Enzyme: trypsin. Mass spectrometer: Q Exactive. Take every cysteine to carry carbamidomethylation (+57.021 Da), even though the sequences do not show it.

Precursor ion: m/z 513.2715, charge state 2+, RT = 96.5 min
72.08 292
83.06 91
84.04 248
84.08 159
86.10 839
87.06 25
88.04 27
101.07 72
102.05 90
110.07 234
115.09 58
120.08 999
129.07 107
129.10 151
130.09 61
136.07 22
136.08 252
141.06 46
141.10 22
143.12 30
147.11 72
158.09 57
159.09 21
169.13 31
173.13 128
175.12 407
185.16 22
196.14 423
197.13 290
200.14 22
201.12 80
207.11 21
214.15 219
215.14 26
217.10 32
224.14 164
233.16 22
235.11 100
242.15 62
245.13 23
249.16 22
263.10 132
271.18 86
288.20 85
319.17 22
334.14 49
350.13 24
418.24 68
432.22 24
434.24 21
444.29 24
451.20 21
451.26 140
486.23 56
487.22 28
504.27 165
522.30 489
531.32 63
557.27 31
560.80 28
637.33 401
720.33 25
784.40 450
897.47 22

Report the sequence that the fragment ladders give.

Given a precursor m/z of 513.2715 and a charge of 2+, the neutral mass equals 1024.528 Da.

We read the y series from the C-terminus, starting from water plus a proton (19.018):
y1 175.12: +156.10 = R
y2 288.20: +113.08 = L/I
y3 451.26: +163.06 = Y
y4 522.30: +71.04 = A
y5 637.33: +115.03 = D
y6 784.40: +147.07 = F
y7 897.47: +113.07 = L/I
From the final y ion to the whole peptide (MH+): 128.07 = Q

Peptide: QLFDAYLR | calculated mass: 1024.534 Da. The masses do not tell L from I, so that choice is not read from the ladders.

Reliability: secure
Fragment assignments:
  175.12 y1
  288.20 y2
  451.26 y3
  522.30 y4
  637.33 y5
  784.40 y6
  897.47 y7
  242.15 b2
  158.09 y1-NH3
  271.18 y2-NH3
  434.24 y3-NH3
  224.14 b2-H2O
  486.23 b4-H2O
  487.22 b4-NH3
  557.27 b5-H2O
  720.33 b6-H2O
  101.07 a1
  214.15 a2
  504.27 parent-H2O++
  207.11 int AY-CO
  235.11 int AY
  263.10 int FD
  334.14 int FDA
  350.13 int DAY
  84.04 imm(Q-NH3)
  86.10 imm(L/I)
  88.04 imm(D)
  120.08 imm(F)
  136.08 imm(Y)